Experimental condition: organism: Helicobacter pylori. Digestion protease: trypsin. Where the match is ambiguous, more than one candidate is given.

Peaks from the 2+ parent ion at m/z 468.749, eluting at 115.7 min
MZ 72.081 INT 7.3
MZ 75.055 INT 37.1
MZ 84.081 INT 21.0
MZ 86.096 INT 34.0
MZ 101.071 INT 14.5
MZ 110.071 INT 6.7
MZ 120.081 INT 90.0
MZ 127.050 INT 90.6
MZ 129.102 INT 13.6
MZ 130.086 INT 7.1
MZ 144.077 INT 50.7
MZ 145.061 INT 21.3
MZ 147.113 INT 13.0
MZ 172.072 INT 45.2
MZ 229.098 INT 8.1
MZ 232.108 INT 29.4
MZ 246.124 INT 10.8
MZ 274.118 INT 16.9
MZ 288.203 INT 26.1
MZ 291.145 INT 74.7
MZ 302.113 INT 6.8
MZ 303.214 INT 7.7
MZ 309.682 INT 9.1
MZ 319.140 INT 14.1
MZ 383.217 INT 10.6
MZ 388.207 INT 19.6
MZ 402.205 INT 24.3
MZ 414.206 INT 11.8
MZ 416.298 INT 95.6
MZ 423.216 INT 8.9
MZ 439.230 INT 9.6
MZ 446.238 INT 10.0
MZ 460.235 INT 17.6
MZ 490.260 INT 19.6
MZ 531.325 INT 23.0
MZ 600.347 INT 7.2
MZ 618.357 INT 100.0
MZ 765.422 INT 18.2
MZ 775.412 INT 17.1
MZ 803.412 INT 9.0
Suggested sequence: [+57.0215]-NFSDIRK
Estimated confidence: 0.70
Observed mass: 935.483 Da
Identified fragments:
MZ 72.081 INT 7.3 ?
MZ 75.055 INT 37.1 ?
MZ 84.081 INT 21.0 imm(K-NH3)
MZ 86.096 INT 34.0 imm(L/I)
MZ 101.071 INT 14.5 ?
MZ 110.071 INT 6.7 ?
MZ 120.081 INT 90.0 imm(F)
MZ 127.050 INT 90.6 ?
MZ 129.102 INT 13.6 y1-H2O
MZ 130.086 INT 7.1 y1-NH3
MZ 144.077 INT 50.7 a1
MZ 145.061 INT 21.3 ?
MZ 147.113 INT 13.0 y1
MZ 172.072 INT 45.2 b1
MZ 229.098 INT 8.1 ?
MZ 232.108 INT 29.4 ?
MZ 246.124 INT 10.8 ?
MZ 274.118 INT 16.9 ?
MZ 288.203 INT 26.1 ?
MZ 291.145 INT 74.7 a2
MZ 302.113 INT 6.8 b2-NH3
MZ 303.214 INT 7.7 y2
MZ 309.682 INT 9.1 y5^2+
MZ 319.140 INT 14.1 b2
MZ 383.217 INT 10.6 y6^2+
MZ 388.207 INT 19.6 ?
MZ 402.205 INT 24.3 ?
MZ 414.206 INT 11.8 ?
MZ 416.298 INT 95.6 y3
MZ 423.216 INT 8.9 ?
MZ 439.230 INT 9.6 ?
MZ 446.238 INT 10.0 ?
MZ 460.235 INT 17.6 prec-NH3^2+
MZ 490.260 INT 19.6 ?
MZ 531.325 INT 23.0 y4
MZ 600.347 INT 7.2 y5-H2O
MZ 618.357 INT 100.0 y5
MZ 765.422 INT 18.2 y6
MZ 775.412 INT 17.1 ?
MZ 803.412 INT 9.0 ?